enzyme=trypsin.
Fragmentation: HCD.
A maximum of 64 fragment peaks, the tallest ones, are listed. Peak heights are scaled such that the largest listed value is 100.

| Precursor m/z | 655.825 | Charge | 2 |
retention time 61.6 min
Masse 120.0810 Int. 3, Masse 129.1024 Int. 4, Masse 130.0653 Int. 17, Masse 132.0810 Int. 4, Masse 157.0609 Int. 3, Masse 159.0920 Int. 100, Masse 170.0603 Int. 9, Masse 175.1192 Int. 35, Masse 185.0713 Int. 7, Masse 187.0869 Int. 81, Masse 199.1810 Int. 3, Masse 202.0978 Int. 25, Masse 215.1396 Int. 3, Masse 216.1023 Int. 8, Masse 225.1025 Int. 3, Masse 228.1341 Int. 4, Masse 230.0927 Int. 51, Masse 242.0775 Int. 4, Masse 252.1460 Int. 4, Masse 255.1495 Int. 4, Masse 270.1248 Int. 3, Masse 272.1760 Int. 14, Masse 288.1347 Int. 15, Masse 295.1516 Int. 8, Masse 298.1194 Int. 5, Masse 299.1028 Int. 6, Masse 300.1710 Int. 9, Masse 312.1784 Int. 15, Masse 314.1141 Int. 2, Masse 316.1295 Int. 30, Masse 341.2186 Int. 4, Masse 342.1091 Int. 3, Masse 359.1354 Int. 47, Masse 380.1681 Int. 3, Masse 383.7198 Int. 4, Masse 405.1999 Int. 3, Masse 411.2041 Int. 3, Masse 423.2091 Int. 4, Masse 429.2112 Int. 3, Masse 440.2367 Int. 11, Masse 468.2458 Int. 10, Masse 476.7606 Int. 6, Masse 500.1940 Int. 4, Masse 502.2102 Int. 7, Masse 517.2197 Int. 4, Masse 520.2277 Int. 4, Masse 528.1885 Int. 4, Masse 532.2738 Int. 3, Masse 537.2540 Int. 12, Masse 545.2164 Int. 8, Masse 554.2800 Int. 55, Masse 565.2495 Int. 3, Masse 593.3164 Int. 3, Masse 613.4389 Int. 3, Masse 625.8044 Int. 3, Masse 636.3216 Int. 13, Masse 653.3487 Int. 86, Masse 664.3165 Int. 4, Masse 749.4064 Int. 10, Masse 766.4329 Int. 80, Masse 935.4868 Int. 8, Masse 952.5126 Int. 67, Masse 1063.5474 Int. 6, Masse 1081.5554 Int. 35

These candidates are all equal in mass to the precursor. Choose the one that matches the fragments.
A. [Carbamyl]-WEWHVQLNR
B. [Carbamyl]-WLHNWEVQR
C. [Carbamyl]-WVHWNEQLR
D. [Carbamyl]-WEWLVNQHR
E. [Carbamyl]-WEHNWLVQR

D
Matched b and y ions: 9 for A, 3 for B, 4 for C, 13 for D and 6 for E.

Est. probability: 99%
Peak labels: 175.1192: y1, 312.1784: y2, 440.2367: y3, 554.2800: y4, 653.3487: y5, 766.4329: y6, 383.7198: y6++, 952.5126: y7, 476.7606: y7++, 1081.5554: y8, 230.0927: b1, 359.1354: b2, 545.2164: b3, 295.1516: y2-NH3, 423.2091: y3-NH3, 537.2540: y4-NH3, 636.3216: y5-NH3, 749.4064: y6-NH3, 935.4868: y7-NH3, 468.2458: y7-NH3++, 1063.5474: y8-H2O, 532.2738: y8-H2O++, 202.0978: a1, 517.2197: a3, 272.1760: WL-CO internal, 288.1347: EW-CO internal, 298.1194: EW-H2O internal, 300.1710: WL internal, 316.1295: EW internal, 380.1681: NQH internal, 411.2041: EWL-H2O internal, 429.2112: EWL internal, 159.0920: imm(W)